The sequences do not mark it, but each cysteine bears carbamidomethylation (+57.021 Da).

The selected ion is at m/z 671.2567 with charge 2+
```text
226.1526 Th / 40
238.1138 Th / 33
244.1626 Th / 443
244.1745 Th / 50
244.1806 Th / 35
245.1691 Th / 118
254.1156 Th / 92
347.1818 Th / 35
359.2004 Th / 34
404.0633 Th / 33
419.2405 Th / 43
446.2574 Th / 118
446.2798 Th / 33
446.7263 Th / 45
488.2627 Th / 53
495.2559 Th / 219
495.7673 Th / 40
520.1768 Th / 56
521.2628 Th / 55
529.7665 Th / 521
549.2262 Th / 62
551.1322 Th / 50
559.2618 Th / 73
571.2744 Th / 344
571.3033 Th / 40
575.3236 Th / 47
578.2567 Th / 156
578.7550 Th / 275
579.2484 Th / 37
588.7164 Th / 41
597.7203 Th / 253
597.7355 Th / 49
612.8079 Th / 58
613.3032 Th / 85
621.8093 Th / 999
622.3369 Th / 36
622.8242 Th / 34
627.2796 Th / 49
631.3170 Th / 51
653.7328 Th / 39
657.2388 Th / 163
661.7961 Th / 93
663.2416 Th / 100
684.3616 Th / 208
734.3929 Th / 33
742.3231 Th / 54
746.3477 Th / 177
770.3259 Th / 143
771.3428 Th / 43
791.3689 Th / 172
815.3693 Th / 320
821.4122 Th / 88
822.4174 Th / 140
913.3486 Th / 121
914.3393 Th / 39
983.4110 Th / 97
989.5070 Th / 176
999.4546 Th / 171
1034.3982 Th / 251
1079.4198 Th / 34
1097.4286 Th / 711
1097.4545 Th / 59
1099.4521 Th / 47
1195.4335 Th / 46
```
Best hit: FCY(+79.97)GCQGELK
ID confidence: 0.90
Chemical formula: C54H81N14O20PS2; Calculated monoisotopic mass: 1340.4931 Da; Error: +4.3 ppm; Intensity explained: 11%; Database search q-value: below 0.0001
What each peak is:
```text
226.1526 Th / 40 unassigned
238.1138 Th / 33 unassigned
244.1626 Th / 443 unassigned
244.1745 Th / 50 unassigned
244.1806 Th / 35 unassigned
245.1691 Th / 118 unassigned
254.1156 Th / 92 unassigned
347.1818 Th / 35 unassigned
359.2004 Th / 34 unassigned
404.0633 Th / 33 unassigned
419.2405 Th / 43 unassigned
446.2574 Th / 118 y4
446.2798 Th / 33 unassigned
446.7263 Th / 45 unassigned
488.2627 Th / 53 unassigned
495.2559 Th / 219 unassigned
495.7673 Th / 40 unassigned
520.1768 Th / 56 unassigned
521.2628 Th / 55 unassigned
529.7665 Th / 521 unassigned
549.2262 Th / 62 unassigned
551.1322 Th / 50 b3
559.2618 Th / 73 unassigned
571.2744 Th / 344 unassigned
571.3033 Th / 40 unassigned
575.3236 Th / 47 unassigned
578.2567 Th / 156 unassigned
578.7550 Th / 275 unassigned
579.2484 Th / 37 unassigned
588.7164 Th / 41 y9-H2O++
597.7203 Th / 253 y9++
597.7355 Th / 49 unassigned
612.8079 Th / 58 unassigned
613.3032 Th / 85 unassigned
621.8093 Th / 999 unassigned
622.3369 Th / 36 unassigned
622.8242 Th / 34 unassigned
627.2796 Th / 49 unassigned
631.3170 Th / 51 unassigned
653.7328 Th / 39 unassigned
657.2388 Th / 163 unassigned
661.7961 Th / 93 unassigned
663.2416 Th / 100 unassigned
684.3616 Th / 208 unassigned
734.3929 Th / 33 unassigned
742.3231 Th / 54 unassigned
746.3477 Th / 177 unassigned
770.3259 Th / 143 unassigned
771.3428 Th / 43 unassigned
791.3689 Th / 172 y7
815.3693 Th / 320 unassigned
821.4122 Th / 88 unassigned
822.4174 Th / 140 unassigned
913.3486 Th / 121 unassigned
914.3393 Th / 39 unassigned
983.4110 Th / 97 unassigned
989.5070 Th / 176 unassigned
999.4546 Th / 171 unassigned
1034.3982 Th / 251 y8
1079.4198 Th / 34 unassigned
1097.4286 Th / 711 unassigned
1097.4545 Th / 59 unassigned
1099.4521 Th / 47 unassigned
1195.4335 Th / 46 unassigned
```

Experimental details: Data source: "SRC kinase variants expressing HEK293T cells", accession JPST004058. Sample species: Homo sapiens. The peptides result from digestion with trypsin.